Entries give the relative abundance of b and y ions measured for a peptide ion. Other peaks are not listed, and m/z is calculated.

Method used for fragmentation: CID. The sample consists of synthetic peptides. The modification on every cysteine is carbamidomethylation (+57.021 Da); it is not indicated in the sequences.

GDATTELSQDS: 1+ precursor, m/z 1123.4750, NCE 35
436.167; 0.02 <y4+>
549.251; 0.10 <y5+>
575.231; 0.07 <b6+>
678.294; 0.08 <y6+>
688.315; 0.40 <b7+>
775.347; 0.31 <b8+>
779.342; 0.08 <y7+>
880.389; 0.06 <y8+>
903.405; 0.42 <b9+>
951.427; 0.06 <y9+>
1018.432; 1.00 <b10+>

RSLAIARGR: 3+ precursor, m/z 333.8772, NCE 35
175.119; 0.13 <y1+>
194.624; 0.01 <y3++>
214.634; 0.04 <b4++>
230.143; 0.06 <y4++>
232.140; 0.21 <y2+>
244.140; 0.05 <b2+>
286.685; 0.05 <y5++>
322.204; 0.25 <y6++>
357.224; 0.20 <b3+>
378.746; 0.34 <y7++>
384.746; 0.12 <b7++>
388.242; 0.03 <y3+>
413.256; 0.15 <b8++>
422.262; 1.00 <y8++>
428.262; 0.89 <b4+>
459.279; 0.07 <y4+>
541.346; 0.17 <b5+>
572.363; 0.02 <y5+>
612.383; 0.03 <b6+>
643.400; 0.02 <y6+>

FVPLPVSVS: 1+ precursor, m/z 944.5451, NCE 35
457.281; 0.02 <b4+>
488.271; 0.37 <y5+>
554.334; 0.01 <b5+>
653.402; 0.07 <b6+>
698.408; 1.00 <y7+>
740.434; 0.11 <b7+>
839.503; 0.53 <b8+>

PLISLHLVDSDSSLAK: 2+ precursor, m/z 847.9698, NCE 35
324.228; 0.04 <b3+>
331.234; 0.02 <y3+>
411.260; 0.07 <b4+>
418.266; 0.03 <y4+>
461.230; 0.02 <y9++>
505.298; 0.25 <y5+>
517.772; 0.01 <y10++>
524.344; 0.07 <b5+>
538.311; 0.01 <b10++>
586.301; 0.08 <y11++>
595.824; 0.03 <b11++>
620.325; 0.05 <y6+>
639.340; 0.02 <b12++>
642.843; 0.02 <y12++>
661.403; 0.34 <b6+>
682.856; 0.04 <b13++>
686.359; 0.08 <y13++>
707.357; 0.47 <y7+>
739.398; 0.02 <b14++>
742.901; 0.34 <y14++>
774.487; 0.43 <b7+>
799.443; 0.10 <y15++>
822.384; 0.46 <y8+>
873.556; 0.29 <b8+>
921.452; 0.61 <y9+>
988.583; 0.48 <b9+>
1034.536; 0.65 <y10+>
1075.615; 0.05 <b10+>
1171.595; 1.00 <y11+>
1190.642; 0.33 <b11+>
1277.674; 0.04 <b12+>
1284.679; 0.19 <y12+>
1364.706; 0.04 <b13+>
1371.711; 0.28 <y13+>
1477.790; 0.08 <b14+>
1484.796; 0.04 <y14+>
1548.827; 0.12 <b15+>

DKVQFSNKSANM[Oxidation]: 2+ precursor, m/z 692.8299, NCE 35
244.129; 0.16 <b2+>
280.096; 0.19 <y2+>
343.198; 0.31 <b3+>
351.133; 0.06 <y3+>
353.182; 0.05 <b6++>
384.171; 0.05 <y7++>
410.203; 0.02 <b7++>
438.165; 0.12 <y4+>
457.705; 0.02 <y8++>
471.256; 0.16 <b4+>
517.767; 0.05 <b9++>
521.735; 0.05 <y9++>
553.285; 0.16 <b10++>
566.260; 0.20 <y5+>
571.269; 0.11 <y10++>
610.307; 0.34 <b11++>
618.325; 0.52 <b5+>
635.316; 0.81 <y11++>
680.303; 0.25 <y6+>
705.357; 0.08 <b6+>
767.335; 0.78 <y7+>
819.400; 0.14 <b7+>
914.404; 1.00 <y8+>
947.495; 0.34 <b8+>
1034.526; 0.09 <b9+>
1042.462; 0.55 <y9+>
1105.564; 0.42 <b10+>
1141.531; 0.50 <y10+>
1219.607; 0.19 <b11+>

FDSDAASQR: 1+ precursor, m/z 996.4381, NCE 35
461.247; 0.02 <y4+>
532.284; 0.75 <y5+>
607.236; 0.02 <b6+>
647.311; 0.01 <y6+>
734.343; 1.00 <y7+>

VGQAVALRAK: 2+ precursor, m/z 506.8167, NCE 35
147.113; 0.04 <y1+>
157.097; 0.02 <b2+>
218.150; 0.04 <y2+>
285.156; 0.24 <b3+>
329.224; 0.02 <y6++>
356.193; 0.29 <b4+>
364.742; 0.04 <y7++>
374.251; 0.18 <y3+>
398.245; 0.05 <b8++>
428.772; 0.20 <y8++>
433.764; 0.04 <b9++>
455.261; 0.11 <b5+>
457.283; 1.00 <y9++>
487.335; 0.28 <y4+>
526.298; 0.02 <b6+>
558.372; 0.90 <y5+>
639.382; 0.06 <b7+>
657.441; 0.55 <y6+>
728.478; 0.45 <y7+>
795.484; 0.08 <b8+>
856.536; 0.02 <y8+>
866.521; 0.33 <b9+>
913.558; 0.12 <y9+>

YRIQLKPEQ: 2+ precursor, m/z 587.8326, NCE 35
276.119; 0.02 <y2+>
320.172; 0.04 <b2+>
373.172; 0.42 <y3+>
433.256; 0.02 <b3+>
450.277; 0.05 <b7++>
501.267; 0.11 <y4+>
506.301; 0.03 <y8++>
514.798; 0.24 <b8++>
561.314; 0.10 <b4+>
614.351; 0.02 <y5+>
674.398; 0.18 <b5+>
802.493; 1.00 <b6+>
855.493; 0.04 <y7+>
1028.589; 0.07 <b8+>

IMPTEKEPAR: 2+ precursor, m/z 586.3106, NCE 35
245.132; 0.02 <b2+>
343.209; 0.04 <y3+>
415.722; 0.01 <y7++>
464.248; 1.00 <y8++>
472.251; 0.03 <y4+>
529.769; 0.08 <y9++>
572.275; 0.01 <b5+>
600.346; 0.03 <y5+>
729.389; 0.02 <y6+>
829.412; 0.03 <b7+>
830.437; 0.03 <y7+>
927.489; 0.20 <y8+>

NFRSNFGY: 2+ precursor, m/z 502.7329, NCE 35
182.081; 0.82 <y1+>
239.103; 0.62 <y2+>
262.119; 0.15 <b2+>
310.151; 0.05 <b5++>
372.177; 0.03 <y6++>
383.685; 0.05 <b6++>
386.171; 0.30 <y3+>
412.196; 0.50 <b7++>
418.220; 0.23 <b3+>
445.711; 0.10 <y7++>
587.246; 0.13 <y5+>
619.295; 0.28 <b5+>
743.347; 0.58 <y6+>
766.363; 0.98 <b6+>
823.385; 1.00 <b7+>
890.416; 0.03 <y7+>

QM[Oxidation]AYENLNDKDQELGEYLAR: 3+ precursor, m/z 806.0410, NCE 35
246.156; 0.03 <y2+>
276.101; 0.02 <b2+>
359.240; 0.07 <y3+>
411.229; 0.03 <y7++>
510.202; 0.01 <b4+>
522.303; 0.26 <y4+>
539.780; 0.02 <y9++>
597.293; 0.02 <y10++>
612.272; 0.02 <b10++>
639.244; 0.02 <b5+>
651.346; 0.16 <y5+>
661.341; 0.40 <y11++>
669.785; 0.03 <b11++>
708.367; 1.00 <y6+>
718.854; 0.08 <y12++>
733.814; 0.02 <b12++>
753.287; 0.02 <b6+>
775.876; 0.26 <y13++>
798.336; 0.02 <b13++>
821.452; 0.50 <y7+>
832.418; 0.13 <y14++>
854.878; 0.02 <b14++>
866.371; 0.03 <b7+>
883.388; 0.02 <b15++>
889.439; 0.42 <y15++>
947.910; 0.02 <b16++>
950.494; 0.20 <y8+>
953.961; 0.39 <y16++>
980.414; 0.02 <b8+>
1029.442; 0.02 <b17++>
1035.492; 0.21 <y17++>
1071.011; 0.48 <y18++>
1078.553; 0.24 <y9+>
1085.984; 0.03 <b18++>
1095.441; 0.02 <b9+>
1121.502; 0.02 <b19++>
1144.529; 0.01 <y19++>
1193.580; 0.14 <y10+>
1321.675; 0.06 <y11+>

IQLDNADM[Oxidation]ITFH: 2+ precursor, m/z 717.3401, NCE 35
242.150; 0.22 <b2+>
303.145; 0.05 <y2+>
355.234; 0.10 <b3+>
404.193; 0.20 <y3+>
470.261; 0.07 <b4+>
517.277; 0.10 <y4+>
584.304; 0.04 <b5+>
596.769; 0.14 <y10++>
655.341; 0.08 <b6+>
660.798; 0.18 <y11++>
664.312; 0.13 <y5+>
770.368; 0.06 <b7+>
779.339; 0.34 <y6+>
850.376; 0.16 <y7+>
917.403; 0.04 <b8+>
964.419; 0.26 <y8+>
1030.487; 0.13 <b9+>
1079.446; 0.45 <y9+>
1131.535; 0.03 <b10+>
1192.530; 1.00 <y10+>
1278.604; 0.04 <b11+>